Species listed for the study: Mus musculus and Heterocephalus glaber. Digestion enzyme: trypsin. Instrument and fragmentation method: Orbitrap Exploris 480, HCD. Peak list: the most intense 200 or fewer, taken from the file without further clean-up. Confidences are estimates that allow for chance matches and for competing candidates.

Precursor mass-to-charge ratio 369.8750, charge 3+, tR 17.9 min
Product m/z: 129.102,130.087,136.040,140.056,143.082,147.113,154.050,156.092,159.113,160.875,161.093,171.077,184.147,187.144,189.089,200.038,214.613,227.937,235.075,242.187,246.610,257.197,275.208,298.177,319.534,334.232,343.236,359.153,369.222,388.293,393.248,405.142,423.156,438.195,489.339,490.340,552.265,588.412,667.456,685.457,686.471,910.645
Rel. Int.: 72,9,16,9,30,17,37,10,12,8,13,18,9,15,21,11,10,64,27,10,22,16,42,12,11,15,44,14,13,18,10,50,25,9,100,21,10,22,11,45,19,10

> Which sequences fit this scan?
{"SM[+15.9949]STPVTLKK": 0.99}

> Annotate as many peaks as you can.
| m/z | ion |
|---|---|
| 129.102 | y1-H2O |
| 130.087 | y1-NH3 |
| 147.113 | y1 |
| 161.093 | ST-CO internal |
| 171.077 | b2-CH4SO |
| 189.089 | ST internal |
| 235.075 | b2 |
| 242.187 | LK internal |
| 257.197 | y2-H2O |
| 275.208 | y2 |
| 298.177 | TPV internal |
| 334.232 | y6-H2O 2+ |
| 343.236 | y6 2+ |
| 388.293 | y3 |
| 405.142 | b4-H2O |
| 423.156 | b4 |
| 489.339 | y4 |
| 490.340 | y4 M+1 |
| 588.412 | y5 |
| 667.456 | y6-H2O |
| 685.457 | y6 |

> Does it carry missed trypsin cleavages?
Yes, 1; the enzyme did not cut after K9.

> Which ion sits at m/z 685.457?
m/z 685.457 represents y6, namely the last 6 residues (PVTLKK), charge 1+.